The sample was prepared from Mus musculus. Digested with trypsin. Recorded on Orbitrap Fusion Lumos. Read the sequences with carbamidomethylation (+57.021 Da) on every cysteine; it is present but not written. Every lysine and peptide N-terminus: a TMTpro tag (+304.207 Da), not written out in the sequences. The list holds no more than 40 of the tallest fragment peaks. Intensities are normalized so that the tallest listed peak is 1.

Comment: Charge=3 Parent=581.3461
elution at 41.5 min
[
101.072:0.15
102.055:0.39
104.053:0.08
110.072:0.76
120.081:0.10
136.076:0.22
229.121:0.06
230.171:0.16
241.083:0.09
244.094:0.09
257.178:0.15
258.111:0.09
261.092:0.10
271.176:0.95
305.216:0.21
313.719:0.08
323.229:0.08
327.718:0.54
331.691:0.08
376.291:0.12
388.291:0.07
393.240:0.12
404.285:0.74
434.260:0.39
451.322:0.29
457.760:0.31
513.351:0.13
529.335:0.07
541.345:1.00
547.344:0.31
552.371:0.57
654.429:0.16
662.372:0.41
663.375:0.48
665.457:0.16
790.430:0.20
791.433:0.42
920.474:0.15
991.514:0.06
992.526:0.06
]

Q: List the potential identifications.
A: VHLMEYITK
Confidence: 0.99

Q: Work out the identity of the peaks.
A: 451.32 is y1, 552.37 is y2, 665.46 is y3, 404.29 is b1, 541.35 is b2, 271.18 is b2^2, 654.43 is b3, 327.72 is b3^2, 393.24 is b4^2, 457.76 is b5^2, 376.29 is a1, 513.35 is a2, 261.09 is ME internal, 102.06 is imm E, 104.05 is imm M, 110.07 is imm H, 136.08 is imm Y, 305.22 is cleaved tag

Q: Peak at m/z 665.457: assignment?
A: That's y3 at m/z 665.457, in other words the last 3 residues (ITK), charge 1+.

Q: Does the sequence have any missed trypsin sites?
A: There are none.

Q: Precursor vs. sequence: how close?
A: By calculation the m/z is 581.3437, which means an error of +4.1 ppm.